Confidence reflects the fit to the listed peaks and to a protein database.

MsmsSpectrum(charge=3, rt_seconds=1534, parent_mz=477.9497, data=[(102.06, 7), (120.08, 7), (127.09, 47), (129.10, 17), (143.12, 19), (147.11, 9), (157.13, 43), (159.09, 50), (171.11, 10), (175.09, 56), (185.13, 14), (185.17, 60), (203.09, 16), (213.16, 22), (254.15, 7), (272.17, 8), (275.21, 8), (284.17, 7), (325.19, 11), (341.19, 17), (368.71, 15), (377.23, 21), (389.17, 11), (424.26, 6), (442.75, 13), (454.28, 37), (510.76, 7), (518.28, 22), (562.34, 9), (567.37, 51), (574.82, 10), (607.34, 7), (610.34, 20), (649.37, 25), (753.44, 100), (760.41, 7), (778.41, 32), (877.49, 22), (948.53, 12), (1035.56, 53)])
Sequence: IVAISAVESGMVKK
Match confidence: 0.99
Competing matches: none close
Modified residues: none | Bonds covered: 10 of 13 | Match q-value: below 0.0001 | Neutral mass: 1430.827 Da | Stretches of unproven order: I1-V2, G10-V12
Fragment ions: 102.06 = imm(E); 129.10 = y(1)-H2O; 147.11 = y(1); 185.17 = a(2); 213.16 = b(2); 275.21 = y(2); 325.19 = y(6)++; 518.28 = y(10)++; 562.34 = y(5); 574.82 = y(11)++; 610.34 = y(12)++; 649.37 = y(6); 760.41 = y(7)-H2O; 778.41 = y(7); 877.49 = y(8); 948.53 = y(9); 1035.56 = y(10)
Likely interfering peptide: AMWLIGHK/2 at m/z 478.27, with 203.09 = b(2); 284.17 = y(2); 341.19 = y(3); 389.17 = b(3); 454.28 = y(4); 567.37 = y(5); 753.44 = y(6)

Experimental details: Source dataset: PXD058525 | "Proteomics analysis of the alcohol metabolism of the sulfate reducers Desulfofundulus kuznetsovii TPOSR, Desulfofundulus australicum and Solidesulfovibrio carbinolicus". Sample details: material: cells; genotype: wild type; treatment: electron donor: methanol; dose: 20 mM; medium: sulfate basal medium with cobalt and vitamin B12; time: mid-exponential phase. Proteolysis was carried out with trypsin. Spectra were recorded on Orbitrap Exploris 480 using HCD fragmentation.